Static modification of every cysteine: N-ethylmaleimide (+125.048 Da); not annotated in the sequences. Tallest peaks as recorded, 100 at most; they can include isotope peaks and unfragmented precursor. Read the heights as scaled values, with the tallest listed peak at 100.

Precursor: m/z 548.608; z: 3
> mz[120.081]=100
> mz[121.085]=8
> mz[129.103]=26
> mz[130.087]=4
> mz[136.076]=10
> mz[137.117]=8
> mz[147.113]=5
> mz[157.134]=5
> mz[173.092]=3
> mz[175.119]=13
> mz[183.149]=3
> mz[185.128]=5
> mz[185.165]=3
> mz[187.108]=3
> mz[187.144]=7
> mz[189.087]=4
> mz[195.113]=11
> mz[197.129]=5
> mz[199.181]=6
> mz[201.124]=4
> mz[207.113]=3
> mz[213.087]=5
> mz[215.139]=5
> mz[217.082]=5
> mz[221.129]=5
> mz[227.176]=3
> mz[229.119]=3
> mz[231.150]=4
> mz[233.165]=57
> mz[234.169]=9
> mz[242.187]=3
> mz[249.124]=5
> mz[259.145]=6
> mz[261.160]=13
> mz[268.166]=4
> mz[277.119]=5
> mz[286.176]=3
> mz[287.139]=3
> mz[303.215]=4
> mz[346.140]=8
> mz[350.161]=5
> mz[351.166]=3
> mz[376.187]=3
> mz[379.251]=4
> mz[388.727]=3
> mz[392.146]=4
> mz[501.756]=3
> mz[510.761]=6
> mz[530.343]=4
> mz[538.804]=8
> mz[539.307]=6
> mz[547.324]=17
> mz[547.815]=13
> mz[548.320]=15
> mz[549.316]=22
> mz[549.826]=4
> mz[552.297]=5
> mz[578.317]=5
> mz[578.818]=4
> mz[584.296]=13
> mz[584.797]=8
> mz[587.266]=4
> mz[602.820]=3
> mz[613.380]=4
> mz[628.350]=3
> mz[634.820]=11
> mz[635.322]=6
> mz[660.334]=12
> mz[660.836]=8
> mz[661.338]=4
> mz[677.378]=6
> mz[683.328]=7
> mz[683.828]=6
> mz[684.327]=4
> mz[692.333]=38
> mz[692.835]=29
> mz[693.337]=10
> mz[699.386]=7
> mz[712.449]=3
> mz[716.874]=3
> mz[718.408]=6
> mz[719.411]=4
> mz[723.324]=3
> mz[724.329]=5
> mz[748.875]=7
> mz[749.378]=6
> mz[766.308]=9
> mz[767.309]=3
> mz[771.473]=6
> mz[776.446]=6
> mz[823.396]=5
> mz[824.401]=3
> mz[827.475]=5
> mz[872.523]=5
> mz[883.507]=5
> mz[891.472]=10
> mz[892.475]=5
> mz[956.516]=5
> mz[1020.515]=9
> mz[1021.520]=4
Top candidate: FLDTFEDVM[Oxidation]NLKR 99%
Molecular formula: C73H114N18O23S | Monoisotopic mass: 1642.8025 Da | Matched intensity: 61% | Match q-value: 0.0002 | Organism: Drosophila melanogaster | Neutral mass: 1642.802 Da
Assigned peaks: 175.119 -> y1 | 303.215 -> y2 | 530.343 -> y4 | 677.378 -> y5 | 776.446 -> y6 | 388.727 -> y6++ | 891.472 -> y7 | 1020.515 -> y8 | 510.761 -> y8++ | 584.296 -> y9++ | 634.820 -> y10++ | 692.333 -> y11++ | 748.875 -> y12++ | 261.160 -> b2 | 376.187 -> b3 | 613.380 -> y5-CH4SO | 712.449 -> y6-CH4SO | 827.475 -> y7-CH4SO | 956.516 -> y8-CH4SO | 501.756 -> y8-H2O++ | 552.297 -> y9-CH4SO++ | 602.820 -> y10-CH4SO++ | 660.334 -> y11-CH4SO++ | 683.328 -> y11-H2O++ | 716.874 -> y12-CH4SO++ | 233.165 -> a2 | 189.087 -> int. DT-CO | 201.124 -> int. LD-CO | 217.082 -> int. DT | 221.129 -> int. TF-CO | 229.119 -> int. LD | 242.187 -> int. LK | 249.124 -> int. TF | 277.119 -> int. FE | 392.146 -> int. FED | 120.081 -> immonium F | 121.085 -> immonium F iso1 | 234.169 -> a2 iso1 | 584.797 -> y9++ iso1 | 635.322 -> y10++ iso1 | 660.836 -> y11-CH4SO++ iso1 | 661.338 -> y11-CH4SO++ iso2 | 683.828 -> y11-H2O++ iso1 | 684.327 -> y11-H2O++ iso2 | 692.835 -> y11++ iso1 | 693.337 -> y11++ iso2 | 749.378 -> y12++ iso1 | 892.475 -> y7 iso1 | 1021.520 -> y8 iso1

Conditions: The material is from Drosophila melanogaster. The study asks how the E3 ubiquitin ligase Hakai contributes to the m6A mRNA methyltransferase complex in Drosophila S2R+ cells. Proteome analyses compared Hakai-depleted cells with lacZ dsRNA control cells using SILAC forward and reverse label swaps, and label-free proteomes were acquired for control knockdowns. The sample: strain: S2R+; material: cells; silac mix: Hakai knockdown (heavy) vs lacZ control knockdown (light), forward. The peptides result from digestion with trypsin. These are HCD spectra acquired on Q Exactive Plus.